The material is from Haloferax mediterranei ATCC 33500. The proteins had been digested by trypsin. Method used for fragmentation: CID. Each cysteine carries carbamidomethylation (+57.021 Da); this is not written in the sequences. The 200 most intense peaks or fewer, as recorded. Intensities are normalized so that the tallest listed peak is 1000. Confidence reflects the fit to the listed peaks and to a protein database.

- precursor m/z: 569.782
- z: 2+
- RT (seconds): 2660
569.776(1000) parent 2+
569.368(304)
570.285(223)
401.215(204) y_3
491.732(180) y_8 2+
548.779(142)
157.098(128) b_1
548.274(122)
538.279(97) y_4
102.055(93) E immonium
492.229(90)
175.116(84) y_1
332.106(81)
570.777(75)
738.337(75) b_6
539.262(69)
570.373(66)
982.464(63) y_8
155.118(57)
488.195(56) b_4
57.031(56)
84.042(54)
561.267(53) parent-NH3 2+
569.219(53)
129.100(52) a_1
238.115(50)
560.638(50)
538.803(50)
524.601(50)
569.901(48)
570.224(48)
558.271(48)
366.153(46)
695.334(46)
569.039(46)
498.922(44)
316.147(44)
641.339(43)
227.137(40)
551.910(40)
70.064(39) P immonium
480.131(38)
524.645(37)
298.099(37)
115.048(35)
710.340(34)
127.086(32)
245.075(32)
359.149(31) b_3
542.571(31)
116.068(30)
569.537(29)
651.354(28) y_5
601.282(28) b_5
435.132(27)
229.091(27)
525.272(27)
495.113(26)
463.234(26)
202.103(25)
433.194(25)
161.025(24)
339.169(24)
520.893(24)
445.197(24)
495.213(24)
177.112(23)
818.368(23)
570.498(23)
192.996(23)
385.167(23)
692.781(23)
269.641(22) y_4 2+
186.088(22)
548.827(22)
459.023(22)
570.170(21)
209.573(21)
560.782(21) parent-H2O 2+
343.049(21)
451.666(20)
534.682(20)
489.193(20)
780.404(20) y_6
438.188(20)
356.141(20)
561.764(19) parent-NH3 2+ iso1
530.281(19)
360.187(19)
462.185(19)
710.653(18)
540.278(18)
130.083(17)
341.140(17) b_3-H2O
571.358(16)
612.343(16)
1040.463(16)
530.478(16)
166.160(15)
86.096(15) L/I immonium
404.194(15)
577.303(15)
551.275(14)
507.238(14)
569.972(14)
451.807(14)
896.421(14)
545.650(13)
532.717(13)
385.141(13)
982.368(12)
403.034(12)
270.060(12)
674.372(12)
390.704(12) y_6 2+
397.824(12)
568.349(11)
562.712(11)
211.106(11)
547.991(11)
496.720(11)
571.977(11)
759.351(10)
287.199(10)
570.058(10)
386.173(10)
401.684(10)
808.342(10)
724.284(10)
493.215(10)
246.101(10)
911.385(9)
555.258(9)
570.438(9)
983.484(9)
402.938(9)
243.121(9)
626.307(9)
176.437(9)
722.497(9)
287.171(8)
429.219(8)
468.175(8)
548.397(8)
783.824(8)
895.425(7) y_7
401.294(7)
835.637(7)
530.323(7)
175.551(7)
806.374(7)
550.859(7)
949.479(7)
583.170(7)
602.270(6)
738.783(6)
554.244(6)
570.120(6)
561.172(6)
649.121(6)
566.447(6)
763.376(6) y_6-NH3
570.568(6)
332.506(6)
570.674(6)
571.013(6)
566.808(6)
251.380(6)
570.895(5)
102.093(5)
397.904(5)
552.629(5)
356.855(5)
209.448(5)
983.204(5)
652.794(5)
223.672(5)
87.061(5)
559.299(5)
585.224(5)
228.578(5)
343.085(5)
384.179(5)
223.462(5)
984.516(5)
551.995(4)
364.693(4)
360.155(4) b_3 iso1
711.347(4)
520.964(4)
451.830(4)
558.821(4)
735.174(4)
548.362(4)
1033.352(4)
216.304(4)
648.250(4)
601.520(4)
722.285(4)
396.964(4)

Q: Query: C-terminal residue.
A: Arginine, written R.

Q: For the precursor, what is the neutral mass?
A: 1137.549 Da [(m/z − 1.00728) × 2].

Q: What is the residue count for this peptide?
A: Length: 9 residues.

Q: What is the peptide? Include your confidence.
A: {"[+43.0058]-LSDELHPER": "very likely, 90%"}

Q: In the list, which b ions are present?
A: b1, b3, b4, b5 and b6.

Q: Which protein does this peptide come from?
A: Small ribosomal subunit protein uS4 (rpsD, I3R8A8), residues 162 to 170.

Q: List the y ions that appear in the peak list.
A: y1, y3, y4, y5, y6, y7 and y8.